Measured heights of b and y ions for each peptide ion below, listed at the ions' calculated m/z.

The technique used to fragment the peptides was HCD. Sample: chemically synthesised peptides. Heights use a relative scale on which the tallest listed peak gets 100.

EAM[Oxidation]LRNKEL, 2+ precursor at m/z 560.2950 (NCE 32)
132.1019; 14 (y(1))
201.0870; 21 (b(2))
261.1445; 12 (y(2))
348.1224; 17 (b(3))
430.2263; 9 (b(7)++)
460.2551; 12 (y(7)++)
494.7477; 100 (b(8)++)
495.7737; 23 (y(8)++)
617.3076; 9 (b(5))
659.3835; 26 (y(5))
731.3505; 15 (b(6))
772.4676; 26 (y(6))
859.4454; 26 (b(7))
919.5030; 21 (y(7))

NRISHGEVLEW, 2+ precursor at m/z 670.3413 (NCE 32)
205.0972; 9 (y(1))
271.1513; 2 (b(2))
304.6668; 10 (b(5)++)
333.1775; 24 (b(6)++)
397.6988; 100 (b(7)++)
447.2238; 32 (y(3))
447.2330; 32 (b(8)++)
471.2674; 5 (b(4))
503.7751; 3 (b(9)++)
568.2964; 1 (b(10)++)
608.3263; 8 (b(5))
665.3478; 4 (b(6))

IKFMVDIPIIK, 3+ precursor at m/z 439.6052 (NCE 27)
147.1128; 7 (y(1))
235.6705; 44 (y(4)++)
242.1863; 8 (b(2))
260.1969; 24 (y(2))
260.6512; 1 (b(4)++)
292.2125; 1 (y(5)++)
310.1855; 1 (b(5)++)
367.6989; 9 (b(6)++)
373.2809; 7 (y(3))
389.2547; 3 (b(3))
399.2602; 1 (y(7)++)
424.2409; 1 (b(7)++)
470.3337; 100 (y(4))
472.7673; 1 (b(8)++)
520.2952; 6 (b(4))
538.3146; 1 (y(9)++)
583.4178; 10 (y(5))
602.3621; 9 (y(10)++)
619.3636; 3 (b(5))
698.4447; 22 (y(6))
734.3906; 39 (b(6))
797.5131; 4 (y(7))
847.4746; 4 (b(7))
928.5536; 1 (y(8))
944.5274; 1 (b(8))
1057.6115; 1 (b(9))
1075.6221; 1 (y(9))

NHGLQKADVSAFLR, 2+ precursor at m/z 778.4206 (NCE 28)
175.1190; 18 (y(1))
252.1091; 100 (b(2))
288.2030; 5 (y(2))
309.1306; 31 (b(3))
422.2146; 42 (b(4))
435.2714; 3 (y(3))
550.2732; 29 (b(5))
593.3406; 11 (y(5))
652.8697; 56 (y(12)++)
678.3682; 16 (b(6))
692.4090; 43 (y(6))
721.3992; 67 (y(13)++)
749.4053; 7 (b(7))
807.4359; 27 (y(7))
864.4323; 18 (b(8))
878.4730; 60 (y(8))
963.5007; 5 (b(9))
1006.5680; 51 (y(9))
1134.6266; 45 (y(10))
1247.7107; 18 (y(11))
1304.7321; 85 (y(12))
1381.7223; 8 (b(13))